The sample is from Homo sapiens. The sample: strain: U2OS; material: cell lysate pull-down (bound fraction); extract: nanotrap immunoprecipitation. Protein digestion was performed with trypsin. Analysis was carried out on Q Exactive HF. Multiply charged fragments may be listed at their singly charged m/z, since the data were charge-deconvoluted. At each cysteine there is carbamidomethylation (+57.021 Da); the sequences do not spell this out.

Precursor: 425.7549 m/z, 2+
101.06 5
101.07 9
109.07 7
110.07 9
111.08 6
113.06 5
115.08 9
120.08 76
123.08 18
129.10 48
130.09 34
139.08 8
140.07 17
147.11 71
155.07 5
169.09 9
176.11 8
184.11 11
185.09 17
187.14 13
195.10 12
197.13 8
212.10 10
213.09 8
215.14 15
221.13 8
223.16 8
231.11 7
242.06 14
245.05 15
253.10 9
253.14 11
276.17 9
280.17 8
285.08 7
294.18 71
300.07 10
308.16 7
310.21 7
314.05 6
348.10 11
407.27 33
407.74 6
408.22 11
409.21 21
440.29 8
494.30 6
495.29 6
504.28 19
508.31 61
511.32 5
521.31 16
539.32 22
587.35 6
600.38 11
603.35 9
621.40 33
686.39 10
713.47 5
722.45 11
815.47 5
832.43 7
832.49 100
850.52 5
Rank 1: QTLTLFK (prob. 99%)
Mods: none
Calculated mass: 849.4960 Da
Error: -0.9 ppm
Share of listed intensity explained: 51%
Backbone bonds with an ion: 6 of 6
From protein: Aspartyl aminopeptidase (DNPEP, Q9ULA0)
Protein positions: 463-469
Protein's organism: Homo sapiens
Neutral mass: 849.495 Da
Annotation:
* 147.11 = y1
* 294.18 = y2
* 407.27 = y3
* 508.31 = y4
* 621.40 = y5
* 722.45 = y6
* 129.10 = y1-H2O
* 130.09 = y1-NH3
* 276.17 = y2-H2O
* 212.10 = b2-H2O
* 213.09 = b2-NH3
* 539.32 = b5-H2O
* 686.39 = b6-H2O
* 101.07 = a1
* 187.14 = int. TL-CO
* 197.13 = int. TL-H2O
* 215.14 = int. TL
* 120.08 = immonium F